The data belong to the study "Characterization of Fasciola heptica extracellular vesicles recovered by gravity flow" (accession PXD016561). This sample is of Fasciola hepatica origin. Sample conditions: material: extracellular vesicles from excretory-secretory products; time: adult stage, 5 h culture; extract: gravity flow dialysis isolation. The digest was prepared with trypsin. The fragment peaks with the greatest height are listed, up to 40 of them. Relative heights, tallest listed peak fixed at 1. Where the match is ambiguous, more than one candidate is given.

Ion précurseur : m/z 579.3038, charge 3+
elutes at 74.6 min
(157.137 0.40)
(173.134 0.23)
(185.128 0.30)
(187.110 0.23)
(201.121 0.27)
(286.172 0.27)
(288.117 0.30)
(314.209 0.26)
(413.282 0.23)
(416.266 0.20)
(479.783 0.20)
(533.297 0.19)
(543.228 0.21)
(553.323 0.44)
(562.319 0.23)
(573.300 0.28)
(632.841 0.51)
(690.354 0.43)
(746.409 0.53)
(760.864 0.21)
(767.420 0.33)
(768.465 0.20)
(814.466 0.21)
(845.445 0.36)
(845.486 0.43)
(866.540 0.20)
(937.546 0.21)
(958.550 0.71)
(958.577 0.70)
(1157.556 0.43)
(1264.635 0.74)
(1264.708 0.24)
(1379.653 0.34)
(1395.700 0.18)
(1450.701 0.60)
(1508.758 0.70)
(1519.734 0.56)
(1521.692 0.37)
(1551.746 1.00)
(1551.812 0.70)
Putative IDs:
1. AITADPDDAVTLHALGR [good, 90%]
PTMs: none; Calculated mass: 1734.8901 Da; Intensity explained: 32%; Backbone bonds with an ion: 7 of 16; From protein: Regulator of microtubule dynamics protein 1 (D915_003765, A0A4E0RUK6); Taxon: Fasciola hepatica; Measured neutral mass: 1734.890 Da
Assignments: 416.266 = y4, 553.323 = y5, 937.546 = y9, 632.841 = y12²⁺, 690.354 = y13²⁺, 1450.701 = y14, 1551.746 = y15, 185.128 = b2, 286.172 = b3, 573.300 = p-H2O³⁺, 288.117 = int TAD, 314.209 = int VTL